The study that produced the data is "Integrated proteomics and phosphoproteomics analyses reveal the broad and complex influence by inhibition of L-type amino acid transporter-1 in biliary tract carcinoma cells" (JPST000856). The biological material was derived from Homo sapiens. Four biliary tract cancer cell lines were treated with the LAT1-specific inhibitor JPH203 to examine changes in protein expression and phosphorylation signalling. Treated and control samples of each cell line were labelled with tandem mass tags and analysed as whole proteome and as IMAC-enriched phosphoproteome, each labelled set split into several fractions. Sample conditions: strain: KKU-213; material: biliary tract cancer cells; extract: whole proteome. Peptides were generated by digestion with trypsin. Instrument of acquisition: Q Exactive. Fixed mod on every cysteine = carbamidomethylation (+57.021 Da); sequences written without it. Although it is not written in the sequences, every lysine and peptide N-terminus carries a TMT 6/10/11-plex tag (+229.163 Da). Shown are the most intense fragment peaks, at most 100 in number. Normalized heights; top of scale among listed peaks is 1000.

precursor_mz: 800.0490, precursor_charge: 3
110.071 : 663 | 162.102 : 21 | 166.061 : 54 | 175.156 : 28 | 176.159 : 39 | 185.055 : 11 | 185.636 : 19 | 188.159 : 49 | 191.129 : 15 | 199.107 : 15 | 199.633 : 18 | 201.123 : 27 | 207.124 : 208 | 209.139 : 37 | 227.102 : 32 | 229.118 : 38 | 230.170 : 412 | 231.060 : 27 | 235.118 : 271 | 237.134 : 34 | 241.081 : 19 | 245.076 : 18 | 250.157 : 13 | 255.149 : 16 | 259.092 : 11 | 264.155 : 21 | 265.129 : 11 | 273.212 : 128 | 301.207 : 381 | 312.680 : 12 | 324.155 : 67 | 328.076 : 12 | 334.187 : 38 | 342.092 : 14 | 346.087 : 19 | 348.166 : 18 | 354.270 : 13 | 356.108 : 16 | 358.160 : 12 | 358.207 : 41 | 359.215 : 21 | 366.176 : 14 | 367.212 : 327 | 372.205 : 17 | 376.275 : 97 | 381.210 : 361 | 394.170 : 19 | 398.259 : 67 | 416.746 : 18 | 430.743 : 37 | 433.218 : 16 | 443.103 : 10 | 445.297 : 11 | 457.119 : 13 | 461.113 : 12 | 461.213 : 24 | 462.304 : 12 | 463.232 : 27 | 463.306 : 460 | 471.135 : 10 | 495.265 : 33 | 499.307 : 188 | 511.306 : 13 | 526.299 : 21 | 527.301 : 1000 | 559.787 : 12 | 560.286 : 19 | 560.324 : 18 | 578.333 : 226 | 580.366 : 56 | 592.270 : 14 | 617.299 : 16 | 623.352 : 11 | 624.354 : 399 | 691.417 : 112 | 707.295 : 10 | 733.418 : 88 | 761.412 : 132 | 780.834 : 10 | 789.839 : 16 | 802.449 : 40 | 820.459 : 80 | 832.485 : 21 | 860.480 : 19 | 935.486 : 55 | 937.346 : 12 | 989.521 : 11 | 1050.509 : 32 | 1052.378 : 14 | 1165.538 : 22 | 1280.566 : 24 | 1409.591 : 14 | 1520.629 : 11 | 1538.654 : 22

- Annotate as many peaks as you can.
  376.28  y1
463.31  y2
578.33  y3
691.42  y4
820.46  y5
935.49  y6
1050.51  y7
1165.54  y8
1280.57  y9
1538.65  y11
301.21  b1
398.26  b2
527.30  b3
624.35  b4
761.41  b5
381.21  b5^2+
860.48  b6
430.74  b6^2+
989.52  b7
495.27  b7^2+
559.79  b8^2+
617.30  b9^2+
789.84  b12^2+
445.30  y2-H2O
560.32  y3-H2O
802.45  y5-H2O
1520.63  y11-H2O
372.21  b5-H2O^2+
780.83  b12-H2O^2+
273.21  a1
499.31  a3
733.42  a5
832.49  a6
199.11  int PE-CO
201.12  int VE-CO
207.12  int PH-CO
209.14  int HV-CO
227.10  int PE
229.12  int VE
231.06  int DD
235.12  int PH
237.13  int HV
241.08  int EE-H2O
245.08  int ED
259.09  int EE
324.16  int PEP
334.19  int PHV
346.09  int DDD
348.17  int HVE-H2O
358.16  int VEE
366.18  int HVE
461.11  int DDDD
461.21  int PEPH
592.27  int PHVEE
707.30  int PHVEED
110.07  H immonium
230.17  whole tag

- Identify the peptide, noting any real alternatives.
  APEPHVEEDDDDELDSK
Conf.: near certain

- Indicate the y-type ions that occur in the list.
  y1, y2, y3, y4, y5, y6, y7, y8, y9 and y11.

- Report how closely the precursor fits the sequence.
  Calculation gives m/z 800.0481, hence an error of +1.1 ppm.